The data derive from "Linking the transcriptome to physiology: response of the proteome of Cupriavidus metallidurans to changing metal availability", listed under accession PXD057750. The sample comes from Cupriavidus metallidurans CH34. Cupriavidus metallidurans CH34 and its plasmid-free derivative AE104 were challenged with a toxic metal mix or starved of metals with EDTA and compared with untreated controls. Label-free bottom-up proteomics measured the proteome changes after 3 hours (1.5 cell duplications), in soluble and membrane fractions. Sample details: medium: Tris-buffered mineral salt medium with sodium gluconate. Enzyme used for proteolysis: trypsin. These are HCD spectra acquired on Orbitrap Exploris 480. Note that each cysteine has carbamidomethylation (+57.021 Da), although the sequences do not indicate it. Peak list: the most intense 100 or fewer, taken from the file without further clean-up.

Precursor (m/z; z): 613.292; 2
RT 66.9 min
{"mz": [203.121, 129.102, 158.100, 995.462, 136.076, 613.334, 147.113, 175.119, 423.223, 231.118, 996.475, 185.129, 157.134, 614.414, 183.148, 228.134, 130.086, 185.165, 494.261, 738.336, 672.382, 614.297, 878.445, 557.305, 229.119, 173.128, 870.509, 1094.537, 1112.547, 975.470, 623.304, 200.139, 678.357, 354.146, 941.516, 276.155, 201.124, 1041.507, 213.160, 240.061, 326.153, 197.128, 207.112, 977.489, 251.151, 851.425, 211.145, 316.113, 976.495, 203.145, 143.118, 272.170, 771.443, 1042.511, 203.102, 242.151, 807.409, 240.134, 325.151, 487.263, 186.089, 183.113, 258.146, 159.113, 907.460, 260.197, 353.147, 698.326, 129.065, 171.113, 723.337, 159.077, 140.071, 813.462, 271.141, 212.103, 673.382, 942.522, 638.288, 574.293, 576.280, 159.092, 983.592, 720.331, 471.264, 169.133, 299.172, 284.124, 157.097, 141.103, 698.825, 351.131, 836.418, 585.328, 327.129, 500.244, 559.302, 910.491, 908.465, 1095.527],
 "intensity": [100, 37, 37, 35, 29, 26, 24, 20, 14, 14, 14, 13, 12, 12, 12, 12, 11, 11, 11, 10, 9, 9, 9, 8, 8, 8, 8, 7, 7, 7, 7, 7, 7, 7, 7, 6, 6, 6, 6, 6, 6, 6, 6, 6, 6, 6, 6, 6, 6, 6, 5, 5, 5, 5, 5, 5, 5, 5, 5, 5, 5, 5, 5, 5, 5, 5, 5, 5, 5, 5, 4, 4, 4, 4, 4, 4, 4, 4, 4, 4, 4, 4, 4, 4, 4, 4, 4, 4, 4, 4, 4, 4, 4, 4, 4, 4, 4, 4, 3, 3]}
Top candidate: MVGSIDEAFEK
How sure: very high, 99%
Next best: -
Mods: none | Formula: C53H84N12O19S | Share of listed intensity explained: 33% | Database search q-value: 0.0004 | Source protein: ATP synthase subunit beta (atpD, Q1LHL0) | Residues: 452-462 | Organism: Cupriavidus metallidurans | Measured neutral mass: 1224.569 Da | Termini: one end was not made by the enzyme | Stretches of unproven order: G3-I5
Identified fragments:
147.113	y1
276.155	y2
423.223	y3
494.261	y4
623.304	y5
738.336	y6
995.462	y9
1094.537	y10
231.118	b2
129.102	y1-H2O
130.086	y1-NH3
258.146	y2-H2O
203.121	a2
316.113	int(DEA)